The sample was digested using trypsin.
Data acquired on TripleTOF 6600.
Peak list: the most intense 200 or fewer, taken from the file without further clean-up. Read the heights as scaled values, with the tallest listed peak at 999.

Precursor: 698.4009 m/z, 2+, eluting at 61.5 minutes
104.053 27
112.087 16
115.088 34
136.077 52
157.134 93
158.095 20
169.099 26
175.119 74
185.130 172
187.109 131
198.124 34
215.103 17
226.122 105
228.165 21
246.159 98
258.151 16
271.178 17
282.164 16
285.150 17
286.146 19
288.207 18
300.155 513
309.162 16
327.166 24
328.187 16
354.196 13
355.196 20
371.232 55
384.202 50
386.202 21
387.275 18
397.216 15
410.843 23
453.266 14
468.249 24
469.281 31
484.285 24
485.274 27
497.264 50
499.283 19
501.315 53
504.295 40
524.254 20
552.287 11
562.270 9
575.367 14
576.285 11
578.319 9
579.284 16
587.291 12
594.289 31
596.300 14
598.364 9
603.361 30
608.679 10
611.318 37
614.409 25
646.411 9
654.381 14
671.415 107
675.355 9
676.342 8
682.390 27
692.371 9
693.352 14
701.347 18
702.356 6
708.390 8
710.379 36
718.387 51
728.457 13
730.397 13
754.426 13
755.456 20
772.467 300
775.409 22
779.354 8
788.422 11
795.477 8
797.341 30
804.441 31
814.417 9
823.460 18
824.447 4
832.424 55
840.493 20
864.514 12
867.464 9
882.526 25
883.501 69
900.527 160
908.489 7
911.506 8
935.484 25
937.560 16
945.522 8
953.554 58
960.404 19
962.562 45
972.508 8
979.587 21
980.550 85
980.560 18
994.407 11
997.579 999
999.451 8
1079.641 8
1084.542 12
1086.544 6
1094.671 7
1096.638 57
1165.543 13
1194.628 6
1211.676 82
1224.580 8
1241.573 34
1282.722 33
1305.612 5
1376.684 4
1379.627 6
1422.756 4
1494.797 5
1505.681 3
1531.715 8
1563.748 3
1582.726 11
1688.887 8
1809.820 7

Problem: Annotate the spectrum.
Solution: 175.12 is y1, 288.21 is y2, 387.28 is y3, 501.32 is y4, 614.41 is y5, 671.42 is y6, 772.47 is y7, 900.53 is y8, 997.58 is y9, 499.28 is y9(2+), 1096.64 is y10, 1211.68 is y11, 1282.72 is y12, 185.13 is b2, 300.16 is b3, 158.10 is y1-NH3, 271.18 is y2-NH3, 484.29 is y4-NH3, 654.38 is y6-NH3, 755.46 is y7-NH3, 882.53 is y8-H2O, 883.50 is y8-NH3, 979.59 is y9-H2O, 980.55 is y9-NH3, 1079.64 is y10-NH3, 1194.63 is y11-NH3, 157.13 is a2, 187.11 is internal DV-CO, 215.10 is internal DV, 327.17 is internal PQT, 386.20 is internal TGIN, 611.32 is internal PQTGIN, 112.09 is imm(R-NH3)

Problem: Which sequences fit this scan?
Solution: IADVPQTGINVLR (99%)
Probable co-eluting peptide: RYIAVDGGMSDNIRPALYGSEYDAR [z=4] - 504.30 is b4, 603.36 is b5, 718.39 is b6, 775.41 is b7, 797.34 is y7, 960.40 is y8, 1241.57 is y11